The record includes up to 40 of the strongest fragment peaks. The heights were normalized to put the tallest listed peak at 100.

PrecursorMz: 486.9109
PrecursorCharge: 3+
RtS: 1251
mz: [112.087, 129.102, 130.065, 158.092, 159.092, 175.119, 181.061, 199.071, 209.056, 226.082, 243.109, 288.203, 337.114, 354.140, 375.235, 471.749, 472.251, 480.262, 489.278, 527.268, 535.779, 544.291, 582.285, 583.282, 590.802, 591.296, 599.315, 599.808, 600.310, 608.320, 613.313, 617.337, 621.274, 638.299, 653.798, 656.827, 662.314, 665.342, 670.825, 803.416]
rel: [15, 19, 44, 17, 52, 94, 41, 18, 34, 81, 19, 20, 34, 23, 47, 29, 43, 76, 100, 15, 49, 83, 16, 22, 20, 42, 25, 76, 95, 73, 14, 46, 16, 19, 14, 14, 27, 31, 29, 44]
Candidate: ENQQRWQNSIR - very strong
Modified residues: none | Molecular formula: C60H95N23O20 | Theoretical neutral mass: 1457.7124 Da | Backbone bonds with an ion: 10 of 10 | Observed mass: 1457.711 Da
Identified fragments: {"175.119": "y1", "288.203": "y2", "375.235": "y3", "489.278": "y4", "617.337": "y5", "803.416": "y6", "480.262": "y7++", "544.291": "y8++", "608.320": "y9++", "665.342": "y10++", "158.092": "y1-NH3", "472.251": "y4-NH3", "600.310": "y5-NH3", "471.749": "y7-NH3++", "535.779": "y8-NH3++", "599.808": "y9-NH3++", "656.827": "y10-NH3++", "226.082": "b2-H2O", "354.140": "b3-H2O", "638.299": "b5-H2O", "243.109": "NQ internal", "527.268": "NQQR internal", "112.087": "R-NH3 immonium", "159.092": "W immonium"}

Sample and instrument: Sample conditions: run type: standard. Fragmentation was carried out by HCD. Source: synthetic peptides.